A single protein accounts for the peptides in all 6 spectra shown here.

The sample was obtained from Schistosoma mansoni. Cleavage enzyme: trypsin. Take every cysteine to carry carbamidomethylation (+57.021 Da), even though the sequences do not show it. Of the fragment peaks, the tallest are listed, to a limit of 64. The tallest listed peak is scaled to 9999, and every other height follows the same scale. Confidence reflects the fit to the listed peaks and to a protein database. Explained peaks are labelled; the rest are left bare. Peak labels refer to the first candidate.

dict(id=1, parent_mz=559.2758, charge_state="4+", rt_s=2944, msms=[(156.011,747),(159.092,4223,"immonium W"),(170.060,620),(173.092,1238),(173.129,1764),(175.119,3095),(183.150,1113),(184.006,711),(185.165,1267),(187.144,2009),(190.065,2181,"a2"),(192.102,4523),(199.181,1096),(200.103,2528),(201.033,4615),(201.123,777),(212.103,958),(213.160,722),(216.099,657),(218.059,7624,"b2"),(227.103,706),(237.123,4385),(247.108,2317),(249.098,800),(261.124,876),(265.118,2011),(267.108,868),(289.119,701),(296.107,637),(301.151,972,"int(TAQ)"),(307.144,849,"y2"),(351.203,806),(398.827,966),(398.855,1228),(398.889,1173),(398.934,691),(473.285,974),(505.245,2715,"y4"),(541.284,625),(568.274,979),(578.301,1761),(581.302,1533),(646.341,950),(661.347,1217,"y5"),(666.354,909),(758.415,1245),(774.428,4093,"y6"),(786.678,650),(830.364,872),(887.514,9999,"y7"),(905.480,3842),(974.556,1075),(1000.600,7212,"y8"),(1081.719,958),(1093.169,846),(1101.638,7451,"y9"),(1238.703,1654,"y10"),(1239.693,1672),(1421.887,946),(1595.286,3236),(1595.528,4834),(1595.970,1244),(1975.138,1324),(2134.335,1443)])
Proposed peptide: GCYTAQWEHTILLRPTCK
Reliability: 0.99
Also possible: none

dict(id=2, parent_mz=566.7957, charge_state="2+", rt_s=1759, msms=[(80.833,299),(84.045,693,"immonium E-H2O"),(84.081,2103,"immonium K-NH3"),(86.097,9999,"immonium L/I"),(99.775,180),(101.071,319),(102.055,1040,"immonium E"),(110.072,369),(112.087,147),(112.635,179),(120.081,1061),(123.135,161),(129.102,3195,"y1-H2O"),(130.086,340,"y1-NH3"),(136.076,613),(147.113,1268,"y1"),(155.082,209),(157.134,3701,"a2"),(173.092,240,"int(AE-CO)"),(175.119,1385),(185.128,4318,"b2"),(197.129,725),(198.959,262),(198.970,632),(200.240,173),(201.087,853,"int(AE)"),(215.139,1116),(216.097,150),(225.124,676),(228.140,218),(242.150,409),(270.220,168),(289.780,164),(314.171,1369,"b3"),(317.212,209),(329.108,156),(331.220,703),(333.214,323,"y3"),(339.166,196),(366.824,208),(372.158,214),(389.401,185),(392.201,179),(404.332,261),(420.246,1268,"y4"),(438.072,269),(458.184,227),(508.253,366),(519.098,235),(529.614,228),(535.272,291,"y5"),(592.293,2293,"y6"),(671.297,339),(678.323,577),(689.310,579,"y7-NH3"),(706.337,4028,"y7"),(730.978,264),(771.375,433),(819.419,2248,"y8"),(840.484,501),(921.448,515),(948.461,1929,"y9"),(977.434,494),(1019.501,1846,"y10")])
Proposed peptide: LAELNGDSSVK
Reliability: 0.99
Also possible: none

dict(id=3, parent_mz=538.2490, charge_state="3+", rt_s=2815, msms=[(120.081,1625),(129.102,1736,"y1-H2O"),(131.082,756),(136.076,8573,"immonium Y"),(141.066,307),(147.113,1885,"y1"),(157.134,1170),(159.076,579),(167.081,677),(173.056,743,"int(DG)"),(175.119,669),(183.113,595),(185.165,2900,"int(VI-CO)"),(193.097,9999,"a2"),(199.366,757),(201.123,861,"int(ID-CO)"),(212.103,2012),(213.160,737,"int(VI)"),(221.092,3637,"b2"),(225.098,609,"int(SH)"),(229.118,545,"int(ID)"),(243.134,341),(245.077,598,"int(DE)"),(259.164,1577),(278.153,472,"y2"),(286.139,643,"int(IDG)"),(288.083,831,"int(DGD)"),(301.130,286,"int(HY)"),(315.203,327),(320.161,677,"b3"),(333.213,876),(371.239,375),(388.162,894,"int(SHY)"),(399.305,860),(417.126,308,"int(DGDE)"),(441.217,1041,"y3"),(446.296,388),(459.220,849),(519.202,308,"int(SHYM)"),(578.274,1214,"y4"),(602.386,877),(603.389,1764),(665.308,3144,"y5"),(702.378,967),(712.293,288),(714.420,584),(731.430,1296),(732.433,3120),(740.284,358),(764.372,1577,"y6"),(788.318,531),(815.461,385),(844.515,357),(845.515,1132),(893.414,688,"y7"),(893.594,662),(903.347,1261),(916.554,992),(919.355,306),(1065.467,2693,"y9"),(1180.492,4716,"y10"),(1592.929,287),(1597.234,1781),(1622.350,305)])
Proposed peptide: GYVIDGDEVSHYMK
Reliability: 0.99
Also possible: none
Probably mixed in: ASAIEGVLSVK, charge 2, m/z 537.31; its peaks: b2 159.076, y3 333.213, y4 446.296, y6 602.386, y7 731.430, y8 844.515

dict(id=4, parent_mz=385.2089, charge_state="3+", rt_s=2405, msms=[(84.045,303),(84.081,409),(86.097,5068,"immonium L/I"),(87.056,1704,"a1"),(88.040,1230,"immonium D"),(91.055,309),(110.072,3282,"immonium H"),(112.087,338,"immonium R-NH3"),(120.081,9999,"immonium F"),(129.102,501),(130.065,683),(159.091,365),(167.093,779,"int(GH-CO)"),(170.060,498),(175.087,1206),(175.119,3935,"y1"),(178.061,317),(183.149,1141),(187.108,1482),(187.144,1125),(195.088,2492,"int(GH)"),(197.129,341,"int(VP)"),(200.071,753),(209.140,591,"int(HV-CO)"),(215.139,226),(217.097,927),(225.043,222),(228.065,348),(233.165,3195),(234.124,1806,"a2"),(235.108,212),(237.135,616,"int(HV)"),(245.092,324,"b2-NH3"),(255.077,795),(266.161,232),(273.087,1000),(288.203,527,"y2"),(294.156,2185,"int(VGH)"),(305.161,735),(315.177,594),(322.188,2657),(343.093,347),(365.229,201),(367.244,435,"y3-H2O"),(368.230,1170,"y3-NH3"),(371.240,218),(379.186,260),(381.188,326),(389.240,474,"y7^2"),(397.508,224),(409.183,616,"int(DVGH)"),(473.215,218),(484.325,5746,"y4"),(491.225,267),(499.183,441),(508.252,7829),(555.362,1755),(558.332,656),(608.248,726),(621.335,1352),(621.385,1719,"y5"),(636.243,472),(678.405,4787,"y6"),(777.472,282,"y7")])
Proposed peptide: NFDVGHVPLR
Reliability: 0.99
Also possible: none

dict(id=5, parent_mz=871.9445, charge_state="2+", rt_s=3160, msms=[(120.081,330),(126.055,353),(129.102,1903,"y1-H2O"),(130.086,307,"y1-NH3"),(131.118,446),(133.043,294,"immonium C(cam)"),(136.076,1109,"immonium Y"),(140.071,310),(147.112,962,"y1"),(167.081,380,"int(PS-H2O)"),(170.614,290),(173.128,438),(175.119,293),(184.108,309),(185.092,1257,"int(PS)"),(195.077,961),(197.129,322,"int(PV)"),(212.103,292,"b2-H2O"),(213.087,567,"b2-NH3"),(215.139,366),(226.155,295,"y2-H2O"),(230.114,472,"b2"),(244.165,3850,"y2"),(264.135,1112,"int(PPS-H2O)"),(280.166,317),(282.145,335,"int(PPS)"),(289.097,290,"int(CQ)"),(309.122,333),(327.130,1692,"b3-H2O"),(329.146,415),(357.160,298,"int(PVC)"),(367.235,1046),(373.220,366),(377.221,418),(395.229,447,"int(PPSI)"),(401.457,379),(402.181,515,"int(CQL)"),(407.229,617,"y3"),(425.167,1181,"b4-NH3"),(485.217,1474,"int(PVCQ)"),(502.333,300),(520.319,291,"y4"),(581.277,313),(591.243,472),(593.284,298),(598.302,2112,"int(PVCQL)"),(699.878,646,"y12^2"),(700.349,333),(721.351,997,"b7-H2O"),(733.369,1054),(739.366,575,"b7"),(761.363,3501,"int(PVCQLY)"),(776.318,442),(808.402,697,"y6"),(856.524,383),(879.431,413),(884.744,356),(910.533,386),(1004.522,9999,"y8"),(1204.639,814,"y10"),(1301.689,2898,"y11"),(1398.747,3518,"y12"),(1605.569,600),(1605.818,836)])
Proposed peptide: QTDPPSIPVCQLYPK
Reliability: 0.99
Also possible: none

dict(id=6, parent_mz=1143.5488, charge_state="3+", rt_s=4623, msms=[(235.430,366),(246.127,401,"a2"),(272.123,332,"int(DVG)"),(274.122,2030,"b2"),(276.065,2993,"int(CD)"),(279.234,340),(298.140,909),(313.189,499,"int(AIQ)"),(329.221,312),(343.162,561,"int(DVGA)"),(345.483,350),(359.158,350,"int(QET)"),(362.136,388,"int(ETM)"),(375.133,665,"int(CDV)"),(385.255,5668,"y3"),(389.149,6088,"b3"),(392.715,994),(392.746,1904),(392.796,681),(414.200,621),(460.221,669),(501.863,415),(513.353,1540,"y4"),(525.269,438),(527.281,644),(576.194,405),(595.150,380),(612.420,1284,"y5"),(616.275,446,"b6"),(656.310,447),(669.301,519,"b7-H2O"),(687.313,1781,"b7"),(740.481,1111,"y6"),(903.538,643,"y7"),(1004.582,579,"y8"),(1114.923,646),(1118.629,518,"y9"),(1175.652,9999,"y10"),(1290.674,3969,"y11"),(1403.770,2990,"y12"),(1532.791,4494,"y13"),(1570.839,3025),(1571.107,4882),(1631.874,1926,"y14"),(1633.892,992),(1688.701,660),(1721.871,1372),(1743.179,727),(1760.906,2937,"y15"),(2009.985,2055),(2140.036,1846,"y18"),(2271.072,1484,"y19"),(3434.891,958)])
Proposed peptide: LCDVGAAIQETMESYEVELDGNTYQVKPIR
Reliability: 0.99
Also possible: none

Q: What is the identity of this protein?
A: Methionine aminopeptidase 2 (G4VD99).

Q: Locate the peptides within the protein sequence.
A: LAELNGDSSVK (25-35), QTDPPSIPVCQLYPK (97-111), LCDVGAAIQETMESYEVELDGNTYQVKPIR (282-311), GYVIDGDEVSHYMK (357-370), NFDVGHVPLR (371-380), GCYTAQWEHTILLRPTCK (437-454).

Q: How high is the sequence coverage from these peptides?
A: Sequence coverage is 21% (98 of 463 residues).